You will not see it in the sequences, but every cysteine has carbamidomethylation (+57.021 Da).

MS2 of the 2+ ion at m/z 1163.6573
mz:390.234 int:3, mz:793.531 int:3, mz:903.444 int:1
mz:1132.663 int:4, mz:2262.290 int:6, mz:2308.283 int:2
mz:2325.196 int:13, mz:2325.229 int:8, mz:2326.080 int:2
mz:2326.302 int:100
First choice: VAQGVVDAYKAM[Oxidation]GNIPVPIIVR [0.60]
Fragment matches: 793.531: y7, 903.444: b9, 2326.302: precursor

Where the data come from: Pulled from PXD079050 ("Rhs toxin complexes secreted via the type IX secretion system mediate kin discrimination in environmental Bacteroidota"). The sample under study is from Chryseobacterium nematophagum. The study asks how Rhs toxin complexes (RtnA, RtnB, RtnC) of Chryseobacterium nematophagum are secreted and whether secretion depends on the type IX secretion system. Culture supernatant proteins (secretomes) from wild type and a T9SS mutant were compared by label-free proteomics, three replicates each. Sample conditions: material: culture supernatant (secreted proteins); time: overnight culture; extract: TCA precipitation. Enzymatic digestion was performed using trypsin. Spectra were acquired on timsTOF HT.